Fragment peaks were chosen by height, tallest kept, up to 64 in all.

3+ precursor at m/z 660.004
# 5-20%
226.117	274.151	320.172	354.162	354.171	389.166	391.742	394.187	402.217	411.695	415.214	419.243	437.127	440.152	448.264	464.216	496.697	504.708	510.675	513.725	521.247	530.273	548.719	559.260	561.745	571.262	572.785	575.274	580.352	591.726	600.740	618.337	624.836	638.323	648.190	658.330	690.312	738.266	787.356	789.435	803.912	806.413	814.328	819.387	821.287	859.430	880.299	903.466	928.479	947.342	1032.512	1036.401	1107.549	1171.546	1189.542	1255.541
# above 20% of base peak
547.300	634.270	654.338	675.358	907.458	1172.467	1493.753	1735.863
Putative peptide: EIELADKFEN(deam)LGAQMIR [40%]
Observed mass: 1976.990 Da
What each peak is: 274.151 -> y4(2+), 354.162 -> b3-H2O, 402.217 -> y3-NH3, 419.243 -> y3, 530.273 -> y4-NH3, 547.300 -> y4, 618.337 -> y5, 654.338 -> y11(2+), 658.330 -> y6-NH3, 675.358 -> y6, 803.912 -> y14(2+), 859.430 -> y15-H2O(2+), 903.466 -> y8, 928.479 -> b8-H2O, 1032.512 -> y9, 1493.753 -> y13, 1735.863 -> y15

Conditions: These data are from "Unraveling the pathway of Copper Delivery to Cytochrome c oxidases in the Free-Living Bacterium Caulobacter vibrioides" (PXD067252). Biological source: Caulobacter vibrioides NA1000. The sample: strain: NA1000; material: whole cells. The proteins were cleaved with trypsin. Instrument for these spectra: timsTOF Pro.